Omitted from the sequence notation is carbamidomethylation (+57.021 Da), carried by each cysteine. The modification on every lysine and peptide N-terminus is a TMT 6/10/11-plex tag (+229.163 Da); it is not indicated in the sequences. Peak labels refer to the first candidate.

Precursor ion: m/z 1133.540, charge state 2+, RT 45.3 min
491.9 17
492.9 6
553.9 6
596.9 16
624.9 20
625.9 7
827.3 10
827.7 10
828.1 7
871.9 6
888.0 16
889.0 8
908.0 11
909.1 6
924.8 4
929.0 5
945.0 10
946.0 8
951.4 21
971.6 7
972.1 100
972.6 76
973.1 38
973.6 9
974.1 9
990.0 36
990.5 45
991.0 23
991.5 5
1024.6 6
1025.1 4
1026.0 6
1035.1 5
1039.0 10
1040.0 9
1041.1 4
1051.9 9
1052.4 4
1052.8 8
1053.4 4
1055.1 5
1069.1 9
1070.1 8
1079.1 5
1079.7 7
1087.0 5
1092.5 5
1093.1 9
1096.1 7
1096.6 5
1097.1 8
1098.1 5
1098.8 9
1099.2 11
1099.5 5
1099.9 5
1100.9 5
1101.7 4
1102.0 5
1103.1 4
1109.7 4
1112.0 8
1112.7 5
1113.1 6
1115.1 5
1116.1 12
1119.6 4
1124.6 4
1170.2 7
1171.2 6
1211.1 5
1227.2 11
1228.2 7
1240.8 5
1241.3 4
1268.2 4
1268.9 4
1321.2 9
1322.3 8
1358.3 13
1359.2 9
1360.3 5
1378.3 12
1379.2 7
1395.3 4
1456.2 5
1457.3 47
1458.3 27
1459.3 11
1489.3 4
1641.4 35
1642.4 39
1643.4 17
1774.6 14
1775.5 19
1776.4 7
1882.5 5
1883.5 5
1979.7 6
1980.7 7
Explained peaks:
| m/z | ion |
|---|---|
| 491.9 | y4 |
| 888.0 | y8 |
| 945.0 | y9 |
| 1170.2 | y11 |
| 1227.2 | y12 |
| 1358.3 | y13 |
| 1641.4 | y16 |
| 1882.5 | y19 |
| 1979.7 | y20 |
| 990.5 | y20(2+) |
| 553.9 | b4 |
| 624.9 | b5 |
| 908.0 | b8 |
| 1039.0 | b9 |
| 1096.1 | b10 |
| 1321.2 | b12 |
| 1378.3 | b13 |
| 1774.6 | b17 |
| 1055.1 | y10-H2O |
| 1457.3 | b14-H2O |
| 596.9 | a5 |
| 492.9 | y4 isotope |
| 625.9 | b5 isotope |
| 889.0 | y8 isotope |
| 909.1 | b8 isotope |
| 1171.2 | y11 isotope |
| 1228.2 | y12 isotope |
| 1322.3 | b12 isotope |
| 1359.2 | y13 isotope |
| 1379.2 | b13 isotope |
| 1458.3 | b14-H2O isotope |
| 1642.4 | y16 isotope |
| 1883.5 | y19 isotope |
| 1980.7 | y20 isotope |
Peptide matches:
  GPP(ox)GAPGEMGPQGPP(ox)GEP(ox)GFR	0.40
  another sequence or form	0.60

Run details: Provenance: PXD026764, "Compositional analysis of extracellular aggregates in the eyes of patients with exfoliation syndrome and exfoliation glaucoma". Taxonomy: Homo sapiens. Sample details: material: lens capsule; fraction: 17% acetonitrile elution step. Proteins were cut into peptides with trypsin. Instrument: Orbitrap Fusion, CID. Fragment masses are of low resolution, good to about 0.5 m/z.